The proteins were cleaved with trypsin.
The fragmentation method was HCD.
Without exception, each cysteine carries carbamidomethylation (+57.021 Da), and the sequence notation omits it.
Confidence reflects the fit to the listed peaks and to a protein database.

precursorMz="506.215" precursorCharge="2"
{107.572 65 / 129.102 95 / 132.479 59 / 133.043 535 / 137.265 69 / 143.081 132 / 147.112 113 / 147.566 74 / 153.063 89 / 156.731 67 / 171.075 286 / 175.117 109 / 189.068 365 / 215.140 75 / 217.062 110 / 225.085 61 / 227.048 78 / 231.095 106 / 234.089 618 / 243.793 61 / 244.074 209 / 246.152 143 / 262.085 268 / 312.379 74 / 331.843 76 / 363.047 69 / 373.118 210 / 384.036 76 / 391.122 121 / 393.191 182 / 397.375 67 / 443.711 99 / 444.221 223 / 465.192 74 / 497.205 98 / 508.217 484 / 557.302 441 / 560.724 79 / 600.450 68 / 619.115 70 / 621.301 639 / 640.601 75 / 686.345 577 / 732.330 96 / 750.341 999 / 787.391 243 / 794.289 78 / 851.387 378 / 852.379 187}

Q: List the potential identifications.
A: CTELDM(+15.99)AR
Certainty: 99%

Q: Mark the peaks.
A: a1 at 133.043 | y1 at 175.117 | int TE at 231.095 | a2 at 234.089 | b2-H2O at 244.074 | y2 at 246.152 | b2 at 262.085 | b3-H2O at 373.118 | b3 at 391.122 | y3 at 393.191 | y4-CH4SO at 444.221 | precursor-H2O^2 at 497.205 | y4 at 508.217 | y5-CH4SO at 557.302 | y5 at 621.301 | y6-CH4SO at 686.345 | y6-H2O at 732.330 | y6 at 750.341 | y7-CH4SO at 787.391 | y7 at 851.387

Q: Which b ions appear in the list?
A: b2 and b3.

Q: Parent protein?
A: Integrin alpha-9 (ITGA9, Q13797), residues 97 to 104.

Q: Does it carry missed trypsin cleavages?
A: None.

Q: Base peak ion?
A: Assignment for m/z 750.341: y6, i.e. the last 6 residues (ELDMAR), charge 1+.